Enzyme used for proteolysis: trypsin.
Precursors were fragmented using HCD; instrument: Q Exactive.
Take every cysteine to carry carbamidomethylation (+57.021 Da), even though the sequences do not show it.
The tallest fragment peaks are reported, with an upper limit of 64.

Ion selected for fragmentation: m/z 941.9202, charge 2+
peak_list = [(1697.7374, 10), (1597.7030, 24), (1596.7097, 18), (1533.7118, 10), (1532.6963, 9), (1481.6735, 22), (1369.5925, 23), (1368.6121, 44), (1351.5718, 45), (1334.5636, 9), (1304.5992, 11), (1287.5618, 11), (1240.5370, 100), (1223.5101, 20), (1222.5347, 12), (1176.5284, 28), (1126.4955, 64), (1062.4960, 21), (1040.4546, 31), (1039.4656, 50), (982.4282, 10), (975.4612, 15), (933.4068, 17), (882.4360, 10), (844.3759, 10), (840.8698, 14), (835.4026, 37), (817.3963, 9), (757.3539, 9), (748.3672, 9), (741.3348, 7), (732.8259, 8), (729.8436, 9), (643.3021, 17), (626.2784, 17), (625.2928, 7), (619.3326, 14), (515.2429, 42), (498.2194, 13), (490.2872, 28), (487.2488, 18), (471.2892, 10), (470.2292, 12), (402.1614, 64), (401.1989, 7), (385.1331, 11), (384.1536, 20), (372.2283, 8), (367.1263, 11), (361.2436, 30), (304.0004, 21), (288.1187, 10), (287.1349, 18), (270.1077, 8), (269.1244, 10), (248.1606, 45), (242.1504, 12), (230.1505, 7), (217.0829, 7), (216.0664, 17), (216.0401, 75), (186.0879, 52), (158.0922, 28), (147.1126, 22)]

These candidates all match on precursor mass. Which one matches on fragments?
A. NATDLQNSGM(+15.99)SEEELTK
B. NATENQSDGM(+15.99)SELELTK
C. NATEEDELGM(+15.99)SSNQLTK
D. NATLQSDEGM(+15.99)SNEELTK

Answer: A (NATDLQNSGM(+15.99)SEEELTK). How many b and y ions does each candidate match? 23 for A, 8 for B, 7 for C and 9 for D.

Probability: 99%
Peaks accounted for:
m/z 147.1126: y1
m/z 248.1606: y2
m/z 361.2436: y3
m/z 490.2872: y4
m/z 619.3326: y5
m/z 748.3672: y6
m/z 835.4026: y7
m/z 982.4282: y8
m/z 1039.4656: y9
m/z 1126.4955: y10
m/z 1240.5370: y11
m/z 1368.6121: y12
m/z 1481.6735: y13
m/z 741.3348: y13++
m/z 1596.7097: y14
m/z 1697.7374: y15
m/z 186.0879: b2
m/z 287.1349: b3
m/z 402.1614: b4
m/z 515.2429: b5
m/z 643.3021: b6
m/z 757.3539: b7
m/z 844.3759: b8
m/z 230.1505: y2-H2O
m/z 817.3963: y7-H2O
m/z 975.4612: y9-CH4SO
m/z 1062.4960: y10-CH4SO
m/z 1176.5284: y11-CH4SO
m/z 1222.5347: y11-H2O
m/z 1223.5101: y11-NH3
m/z 1304.5992: y12-CH4SO
m/z 1351.5718: y12-NH3
m/z 732.8259: y13-NH3++
m/z 1532.6963: y14-CH4SO
m/z 840.8698: y15-NH3++
m/z 269.1244: b3-H2O
m/z 270.1077: b3-NH3
m/z 384.1536: b4-H2O
m/z 385.1331: b4-NH3
m/z 498.2194: b5-NH3
m/z 625.2928: b6-H2O
m/z 626.2784: b6-NH3
m/z 158.0922: a2
m/z 487.2488: a5
m/z 933.4068: p-NH3++
m/z 217.0829: TD internal
m/z 242.1504: LQ internal
m/z 288.1187: ATD internal
m/z 1533.7118: y14-CH4SO M+1
m/z 1597.7030: y14 M+1